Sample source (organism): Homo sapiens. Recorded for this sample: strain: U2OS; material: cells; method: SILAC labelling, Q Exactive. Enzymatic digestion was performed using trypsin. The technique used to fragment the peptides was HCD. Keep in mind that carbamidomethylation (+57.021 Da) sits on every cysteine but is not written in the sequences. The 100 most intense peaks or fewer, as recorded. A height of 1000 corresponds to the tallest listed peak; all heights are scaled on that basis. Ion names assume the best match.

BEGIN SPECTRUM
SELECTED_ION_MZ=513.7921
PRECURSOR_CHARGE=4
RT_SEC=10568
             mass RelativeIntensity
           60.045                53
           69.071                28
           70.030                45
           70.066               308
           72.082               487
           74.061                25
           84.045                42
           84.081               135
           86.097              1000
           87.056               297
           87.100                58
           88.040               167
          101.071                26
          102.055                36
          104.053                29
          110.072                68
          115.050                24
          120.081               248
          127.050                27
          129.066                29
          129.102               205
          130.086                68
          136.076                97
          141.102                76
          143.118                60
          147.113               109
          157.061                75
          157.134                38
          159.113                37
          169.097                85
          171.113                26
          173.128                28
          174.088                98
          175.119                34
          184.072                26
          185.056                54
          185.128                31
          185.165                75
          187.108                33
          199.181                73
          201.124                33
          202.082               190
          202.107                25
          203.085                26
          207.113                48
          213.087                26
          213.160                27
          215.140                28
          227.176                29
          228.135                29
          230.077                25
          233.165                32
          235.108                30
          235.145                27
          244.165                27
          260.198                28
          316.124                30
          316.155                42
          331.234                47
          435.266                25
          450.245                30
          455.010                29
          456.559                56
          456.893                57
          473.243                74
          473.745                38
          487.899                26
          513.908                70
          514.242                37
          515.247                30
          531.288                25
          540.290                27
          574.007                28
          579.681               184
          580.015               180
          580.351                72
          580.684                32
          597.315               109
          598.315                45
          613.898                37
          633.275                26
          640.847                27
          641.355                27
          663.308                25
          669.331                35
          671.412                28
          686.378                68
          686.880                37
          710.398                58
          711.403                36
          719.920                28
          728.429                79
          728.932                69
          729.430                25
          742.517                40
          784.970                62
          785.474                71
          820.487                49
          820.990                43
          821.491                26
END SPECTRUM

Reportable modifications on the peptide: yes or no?
No, none to report.

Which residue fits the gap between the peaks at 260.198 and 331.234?
The gap is 71.036, which matches alanine (A), residue mass 71.037.

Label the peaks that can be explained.
147.113: y1 +K
74.061: y1^2
260.198: y2 +L
331.234: y3 +A
742.517: y7
613.898: y11^2
671.412: y12^2 +D
728.429: y13^2 +N
784.970: y14^2 +L
820.487: y15^2 +A
579.681: y16^3 +P
202.082: b2 +NS
316.124: b3 +N
129.102: y1-H2O
130.086: y1-NH3
719.920: y13-NH3^2
184.072: b2-H2O
185.056: b2-NH3
87.056: a1
174.088: a2
141.102: int. PA-CO
143.118: int. GL-CO
157.134: int. AL-CO
169.097: int. PA
171.113: int. GL
185.128: int. AL
199.181: int. LL-CO
227.176: int. LL
228.135: int. LN
230.077: int. ND
60.045: immonium S
70.066: immonium P
84.045: immonium E-H2O
84.081: immonium K-NH3
86.097: immonium L/I
88.040: immonium D
102.055: immonium E
87.100: immonium L/I M+1
203.085: b2 M+1
580.015: y16^3 M+1
580.351: y16^3 M+2
580.684: y16^3 M+3
728.932: y13^2 M+1
729.430: y13^2 M+2
785.474: y14^2 M+1
820.990: y15^2 M+1
821.491: y15^2 M+2

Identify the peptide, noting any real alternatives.
NSNPALNDNLEKGLLKALK
Certainty: 0.99

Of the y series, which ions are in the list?
y1, y2, y3, y7, y11, y12, y13, y14, y15 and y16.

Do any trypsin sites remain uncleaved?
2 altogether: after K12 and K16.

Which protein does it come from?
Chloride intracellular channel protein 1 (CLIC1, O00299), residues 120 to 138.

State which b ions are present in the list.
b2 and b3.